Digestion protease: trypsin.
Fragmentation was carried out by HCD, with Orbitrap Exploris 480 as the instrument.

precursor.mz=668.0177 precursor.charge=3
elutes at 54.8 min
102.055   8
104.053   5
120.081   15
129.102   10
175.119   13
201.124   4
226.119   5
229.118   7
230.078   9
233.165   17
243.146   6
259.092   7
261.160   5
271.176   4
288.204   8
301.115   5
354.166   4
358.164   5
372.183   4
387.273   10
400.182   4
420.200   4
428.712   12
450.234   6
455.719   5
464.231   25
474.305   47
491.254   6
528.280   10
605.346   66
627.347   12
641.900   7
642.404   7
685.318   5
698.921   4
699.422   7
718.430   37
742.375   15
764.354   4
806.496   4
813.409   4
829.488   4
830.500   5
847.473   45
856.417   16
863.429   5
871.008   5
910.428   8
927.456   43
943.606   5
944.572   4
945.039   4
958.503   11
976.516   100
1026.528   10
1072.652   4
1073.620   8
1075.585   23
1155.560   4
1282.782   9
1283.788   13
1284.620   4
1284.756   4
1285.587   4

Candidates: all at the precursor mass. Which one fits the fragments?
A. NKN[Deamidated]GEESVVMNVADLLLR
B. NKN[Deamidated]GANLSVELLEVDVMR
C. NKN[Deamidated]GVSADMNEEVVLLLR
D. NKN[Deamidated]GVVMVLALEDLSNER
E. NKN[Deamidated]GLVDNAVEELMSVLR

Answer: E, NKN[Deamidated]GLVDNAVEELMSVLR. Matched b and y ions stand at 3 for A, 3 for B, 3 for C, 2 for D and 20 for E.

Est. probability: 95%
Ions assigned: y1 (175.119); y2 (288.204); y3 (387.273); y4 (474.305); y5 (605.346); y6 (718.430); y7 (847.473); y8 (976.516); y9 (1075.585); b2 (243.146); b5 (528.280); b6 (627.347); b7 (742.375); b8 (856.417); b8++ (428.712); b9 (927.456); b9++ (464.231); b10 (1026.528); b11 (1155.560); b12 (1284.620); y2-NH3 (271.176); y8-H2O (958.503); b2-NH3 (226.119); b8-NH3++ (420.200); b9-NH3 (910.428); b9-NH3++ (455.719); int VE-CO (201.124); int VE (229.118); int DN (230.078); int EE (259.092); int DNA (301.115); int VEE (358.164); int VDNA (400.182); imm. E (102.055); imm. M (104.053)